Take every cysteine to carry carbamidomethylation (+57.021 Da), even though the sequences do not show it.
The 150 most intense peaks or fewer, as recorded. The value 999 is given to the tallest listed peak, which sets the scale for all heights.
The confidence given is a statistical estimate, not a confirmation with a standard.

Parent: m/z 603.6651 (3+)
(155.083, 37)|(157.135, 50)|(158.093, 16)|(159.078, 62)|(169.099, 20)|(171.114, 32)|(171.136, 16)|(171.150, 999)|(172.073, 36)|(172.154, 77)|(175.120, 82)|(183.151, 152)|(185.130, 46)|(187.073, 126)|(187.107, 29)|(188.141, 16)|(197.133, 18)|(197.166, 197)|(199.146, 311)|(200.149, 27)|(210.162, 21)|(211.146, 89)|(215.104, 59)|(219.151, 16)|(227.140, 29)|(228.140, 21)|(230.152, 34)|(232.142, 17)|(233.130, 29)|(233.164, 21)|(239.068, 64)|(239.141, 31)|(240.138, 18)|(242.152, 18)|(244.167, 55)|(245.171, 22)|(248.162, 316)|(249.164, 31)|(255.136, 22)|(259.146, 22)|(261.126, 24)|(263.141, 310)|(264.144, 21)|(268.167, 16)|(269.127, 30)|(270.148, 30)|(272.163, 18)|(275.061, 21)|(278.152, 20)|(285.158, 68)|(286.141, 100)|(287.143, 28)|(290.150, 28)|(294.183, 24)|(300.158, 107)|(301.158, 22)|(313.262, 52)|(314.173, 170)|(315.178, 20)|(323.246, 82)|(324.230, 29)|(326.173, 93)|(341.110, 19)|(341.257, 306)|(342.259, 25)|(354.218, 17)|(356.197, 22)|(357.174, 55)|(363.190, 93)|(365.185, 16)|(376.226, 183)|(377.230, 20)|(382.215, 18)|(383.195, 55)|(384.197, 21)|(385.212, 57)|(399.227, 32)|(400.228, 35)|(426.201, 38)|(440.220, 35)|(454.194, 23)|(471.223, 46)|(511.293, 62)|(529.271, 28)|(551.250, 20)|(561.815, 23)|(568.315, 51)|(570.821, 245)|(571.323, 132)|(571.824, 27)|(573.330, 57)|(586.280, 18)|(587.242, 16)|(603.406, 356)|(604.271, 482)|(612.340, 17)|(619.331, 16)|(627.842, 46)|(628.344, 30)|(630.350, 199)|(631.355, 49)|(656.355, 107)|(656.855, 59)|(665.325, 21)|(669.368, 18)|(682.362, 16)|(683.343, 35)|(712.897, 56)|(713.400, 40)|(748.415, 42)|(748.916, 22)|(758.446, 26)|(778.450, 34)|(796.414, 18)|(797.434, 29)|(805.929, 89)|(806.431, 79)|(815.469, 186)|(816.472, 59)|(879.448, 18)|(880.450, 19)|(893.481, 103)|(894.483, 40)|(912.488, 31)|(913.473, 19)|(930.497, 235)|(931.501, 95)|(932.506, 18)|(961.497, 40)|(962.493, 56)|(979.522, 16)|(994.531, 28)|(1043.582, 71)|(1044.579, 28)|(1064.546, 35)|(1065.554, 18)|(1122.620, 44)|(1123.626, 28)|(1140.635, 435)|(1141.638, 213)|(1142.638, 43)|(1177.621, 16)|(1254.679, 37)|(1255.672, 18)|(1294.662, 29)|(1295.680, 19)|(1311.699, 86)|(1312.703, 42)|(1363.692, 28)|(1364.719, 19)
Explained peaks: y2 248.162, y3 363.190, y5 573.330, y6 630.350, y7 758.446, y8 815.469, y9 930.497, y10 1043.582, y11 1140.635, y11^2 570.821, y12 1254.679, y12^2 627.842, y13 1311.699, y13^2 656.355, y14^2 712.897, y15^2 748.415, y16^2 805.929, b2 199.146, b3 314.173, b4 385.212, b7 669.368, b10 994.531, y2-H2O 230.152, y6-H2O 612.340, y9-H2O 912.488, y9-NH3 913.473, y11-H2O 1122.620, y11-H2O^2 561.815, y12-NH3^2 619.331, a2 171.150, int(GP) 155.083, int(AL-CO) 157.135, int(DA-CO) 159.078, int(LG) 171.114, int(GN) 172.073, int(PI-CO) 183.151, int(AL) 185.130, int(DA) 187.073, int(VD-CO) 187.107, int(PI) 211.146, int(VD) 215.104, int(ALG) 242.152, int(GPI) 268.167, int(GNP) 269.127, int(LGN) 285.158, int(VDA) 286.141, int(DAL) 300.158, int(PID) 326.173, int(ALGN) 356.197, int(LGNP) 382.215, int(PIDG) 383.195, int(VDAL) 399.227, int(NPID) 440.220, int(PIDGK) 511.293, int(PIDGKG) 568.315, a2 isotope 172.154, b2 isotope 200.149, y2 isotope 249.164, int(VDA) isotope 287.143, b3 isotope 315.178, int(PIDG) isotope 384.197, y11^2 isotope 571.323, y11^2 2nd isotope 571.824, y12^2 isotope 628.344, y6 isotope 631.355, y13^2 isotope 656.855, y14^2 isotope 713.400, y15^2 isotope 748.916, y16^2 isotope 806.431, y8 isotope 816.472, y9 isotope 931.501, y9 2nd isotope 932.506, y10 isotope 1044.579, y11-H2O isotope 1123.626, y11 isotope 1141.638, y11 2nd isotope 1142.638, y12 isotope 1255.672, y13 isotope 1312.703
Best candidate: VVDALGNPIDGKGPIDTK (almost certain, 99%)
Modifications: none; Chemical formula: C79H133N21O27; Share of listed intensity explained: 64%; Backbone bonds with an ion: 14 of 17; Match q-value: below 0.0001; Protein: ATP synthase subunit alpha (692926, Q2F5T3); Species: Bombyx mori; Neutral mass: 1807.973 Da; Order taken from the database: P14-I15, T17-K18

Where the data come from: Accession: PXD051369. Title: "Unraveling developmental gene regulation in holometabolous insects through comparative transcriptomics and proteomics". organism=Bombyx mori. Sample details: material: whole animal; time: egg, freshly laid (white); stage: egg. Proteins were subjected to digestion with trypsin. Instrument: Orbitrap Exploris 480, HCD.